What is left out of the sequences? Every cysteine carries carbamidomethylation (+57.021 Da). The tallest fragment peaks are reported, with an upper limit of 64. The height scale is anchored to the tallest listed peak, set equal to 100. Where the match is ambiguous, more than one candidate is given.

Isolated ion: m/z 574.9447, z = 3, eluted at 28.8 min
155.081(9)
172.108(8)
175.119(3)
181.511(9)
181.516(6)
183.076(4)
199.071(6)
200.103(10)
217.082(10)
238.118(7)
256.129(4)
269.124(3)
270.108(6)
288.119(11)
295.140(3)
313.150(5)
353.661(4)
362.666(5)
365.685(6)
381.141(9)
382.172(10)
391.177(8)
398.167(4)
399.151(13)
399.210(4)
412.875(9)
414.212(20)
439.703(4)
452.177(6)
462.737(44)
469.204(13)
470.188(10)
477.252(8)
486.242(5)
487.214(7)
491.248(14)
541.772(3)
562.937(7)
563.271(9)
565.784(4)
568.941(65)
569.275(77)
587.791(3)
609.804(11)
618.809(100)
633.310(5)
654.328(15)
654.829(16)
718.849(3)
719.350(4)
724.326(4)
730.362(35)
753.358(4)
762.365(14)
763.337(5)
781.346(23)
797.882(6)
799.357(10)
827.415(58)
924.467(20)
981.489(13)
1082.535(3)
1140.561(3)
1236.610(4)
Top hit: QASEAPGTGPPPFSHSR
Estimated confidence: 0.99
Molecular formula: C74H111N23O25
Matched intensity: 86%
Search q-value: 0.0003
Source protein: EF-hand domain-containing protein (CHLRE_09g399215v5, A0A2K3DEV8)
Position in protein: 18-34
Species: Chlamydomonas reinhardtii
Residues the ladder does not order: P6-G7, H15-S16
Ions assigned:
155.081(9) PG internal
172.108(8) a2
175.119(3) y1
181.511(9) unknown
181.516(6) unknown
183.076(4) b2-17
199.071(6) SE-18 internal
200.103(10) b2
217.082(10) SE internal
238.118(7) PGT-18 internal
256.129(4) PGT internal
269.124(3) b3-18
270.108(6) b3-17
288.119(11) ASE internal
295.140(3) unknown
313.150(5) PGTG internal
353.661(4) unknown
362.666(5) unknown
365.685(6) y6(2+)
381.141(9) unknown
382.172(10) unknown
391.177(8) unknown
398.167(4) b4-18
399.151(13) b4-17
399.210(4) y3
412.875(9) unknown
414.212(20) y7(2+)
439.703(4) unknown
452.177(6) unknown
462.737(44) y8(2+)
469.204(13) b5-18
470.188(10) b5-17
477.252(8) unknown
486.242(5) y4
487.214(7) b5
491.248(14) y9(2+)
541.772(3) y10(2+)
562.937(7) unknown
563.271(9) unknown
565.784(4) unknown
568.941(65) p-18(3+)
569.275(77) p-18(3+)+i
587.791(3) unknown
609.804(11) y12-18(2+)
618.809(100) y12(2+)
633.310(5) y5
654.328(15) y13(2+)
654.829(16) y13(2+)+i
718.849(3) y14(2+)
719.350(4) y14(2+)+i
724.326(4) b8-18
730.362(35) y6
753.358(4) y15-18(2+)
762.365(14) y15(2+)
763.337(5) unknown
781.346(23) b9-18
797.882(6) y16(2+)
799.357(10) b9
827.415(58) y7
924.467(20) y8
981.489(13) y9
1082.535(3) y10
1140.561(3) unknown
1236.610(4) y12

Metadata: Material from Chlamydomonas reinhardtii was analysed. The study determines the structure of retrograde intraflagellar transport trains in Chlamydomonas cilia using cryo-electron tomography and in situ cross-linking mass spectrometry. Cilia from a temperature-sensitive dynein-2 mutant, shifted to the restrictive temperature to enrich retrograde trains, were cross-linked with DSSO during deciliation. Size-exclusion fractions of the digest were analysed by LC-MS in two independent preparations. Sample conditions: strain: CC-4422 (dhc1b-3, mt+); genotype: dhc1b-3 temperature-sensitive dynein-2 heavy chain mutant; material: cilia; treatment: 34 °C for 10 hours, in situ DSSO cross-linking; medium: Tris-acetate-phosphate (TAP); extract: DSSO cross-linked peptides, size exclusion chromatography fraction; fraction: SEC B12. Digestion protease: trypsin. Run on Orbitrap Eclipse.